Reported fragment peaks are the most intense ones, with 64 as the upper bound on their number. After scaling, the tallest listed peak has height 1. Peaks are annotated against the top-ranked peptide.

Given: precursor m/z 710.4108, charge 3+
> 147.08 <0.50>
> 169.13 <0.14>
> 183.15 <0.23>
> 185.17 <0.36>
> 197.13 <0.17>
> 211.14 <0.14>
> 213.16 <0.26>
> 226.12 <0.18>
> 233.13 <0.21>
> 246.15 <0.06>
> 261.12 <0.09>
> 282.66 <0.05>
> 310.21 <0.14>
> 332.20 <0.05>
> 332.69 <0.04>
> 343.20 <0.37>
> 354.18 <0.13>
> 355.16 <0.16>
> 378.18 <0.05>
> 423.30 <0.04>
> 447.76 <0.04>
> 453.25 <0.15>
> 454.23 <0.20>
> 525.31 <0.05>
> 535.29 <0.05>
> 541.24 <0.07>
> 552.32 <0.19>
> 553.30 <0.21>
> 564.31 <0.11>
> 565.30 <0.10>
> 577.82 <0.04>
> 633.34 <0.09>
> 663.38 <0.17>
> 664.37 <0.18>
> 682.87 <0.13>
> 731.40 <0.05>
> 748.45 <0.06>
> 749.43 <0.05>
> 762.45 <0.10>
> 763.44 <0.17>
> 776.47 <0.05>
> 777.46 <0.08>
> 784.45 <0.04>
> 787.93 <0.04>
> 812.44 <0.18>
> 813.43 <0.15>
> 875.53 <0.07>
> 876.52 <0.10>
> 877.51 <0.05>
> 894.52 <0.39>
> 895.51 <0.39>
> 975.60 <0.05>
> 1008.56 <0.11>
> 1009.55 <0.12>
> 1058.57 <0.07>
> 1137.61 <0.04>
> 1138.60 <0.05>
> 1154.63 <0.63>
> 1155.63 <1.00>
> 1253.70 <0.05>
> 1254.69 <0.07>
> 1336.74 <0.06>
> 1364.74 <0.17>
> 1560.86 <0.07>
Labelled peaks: 147.08 (y1 +Q) | 246.15 (y2 +V) | 343.20 (y3 +P) | 894.52 (y8) | 447.76 (y8(2+)) | 1154.63 (y10 +PY) | 577.82 (y10(2+)) | 1253.70 (y11 +V) | 213.16 (b2 +VL) | 310.21 (b3 +P) | 423.30 (b4 +I) | 777.46 (b7 +PQQ[Deamidated]) | 876.52 (b8 +V) | 975.60 (b9 +V) | 1137.61 (y10-NH3) | 185.17 (a2) | 355.16 (int PQQ[Deamidated]) | 454.23 (int PQQ[Deamidated]V) | 553.30 (int PQQ[Deamidated]VV) | 565.30 (int PIPQQ[Deamidated]) | 664.37 (int PIPQQ[Deamidated]V) | 1138.60 (y10-NH3+i)
Ranking:
- VLPIPQQ[Deamidated]VVPYPQRAVPVQ (50%)
- VLPIPQ[Deamidated]QVVPYPQRAVPVQ (45%)
Too few site-determining ions to place the modification firmly.
Source protein: Beta-casein (CSN2, P05814) | Species: Homo sapiens | Observed mass: 2128.211 Da

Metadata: The sample originates from Homo sapiens. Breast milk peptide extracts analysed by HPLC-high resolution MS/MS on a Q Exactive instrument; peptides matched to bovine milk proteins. Experimental condition: material: breast milk. Fragmentation: HCD.